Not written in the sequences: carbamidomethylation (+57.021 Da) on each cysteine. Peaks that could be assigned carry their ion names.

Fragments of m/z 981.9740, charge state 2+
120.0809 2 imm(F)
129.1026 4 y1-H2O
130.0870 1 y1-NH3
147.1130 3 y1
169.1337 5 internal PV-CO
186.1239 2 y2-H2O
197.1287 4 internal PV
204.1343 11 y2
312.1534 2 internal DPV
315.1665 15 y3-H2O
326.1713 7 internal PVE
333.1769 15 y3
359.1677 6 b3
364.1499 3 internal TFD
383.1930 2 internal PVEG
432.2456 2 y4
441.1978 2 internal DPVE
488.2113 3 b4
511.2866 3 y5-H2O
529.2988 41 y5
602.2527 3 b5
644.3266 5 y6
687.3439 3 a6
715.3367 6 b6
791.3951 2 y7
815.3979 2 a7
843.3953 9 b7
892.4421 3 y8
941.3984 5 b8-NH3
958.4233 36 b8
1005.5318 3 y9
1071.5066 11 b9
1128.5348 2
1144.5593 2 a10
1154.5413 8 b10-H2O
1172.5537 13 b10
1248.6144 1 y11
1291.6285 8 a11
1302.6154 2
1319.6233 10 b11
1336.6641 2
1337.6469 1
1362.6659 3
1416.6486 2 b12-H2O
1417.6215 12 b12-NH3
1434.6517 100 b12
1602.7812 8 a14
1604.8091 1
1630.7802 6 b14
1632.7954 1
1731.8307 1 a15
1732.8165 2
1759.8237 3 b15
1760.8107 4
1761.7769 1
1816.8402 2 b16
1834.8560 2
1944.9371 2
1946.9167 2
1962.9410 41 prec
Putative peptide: RSDENIQDLTFDPVEGK 0.99
Mods: none; Molecular formula: C83H131N23O32; Error: +0.2 ppm; Bonds covered: 14 of 16; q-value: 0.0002; Neutral mass: 1961.933 Da; Order not fixed by the main ion series: R1-D3

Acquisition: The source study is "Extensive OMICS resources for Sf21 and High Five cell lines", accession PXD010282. Species in the dataset: Spodoptera frugiperda and Trichoplusia ni. Recorded for this sample: strain: High Five; material: cells; extract: tryptic peptides, high pH reversed-phase prefractionated; method: MaxQuant Andromeda peak list, HCD FTMS. Protease used: trypsin. Multiply charged fragments may be listed at their singly charged m/z, since the data were charge-deconvoluted.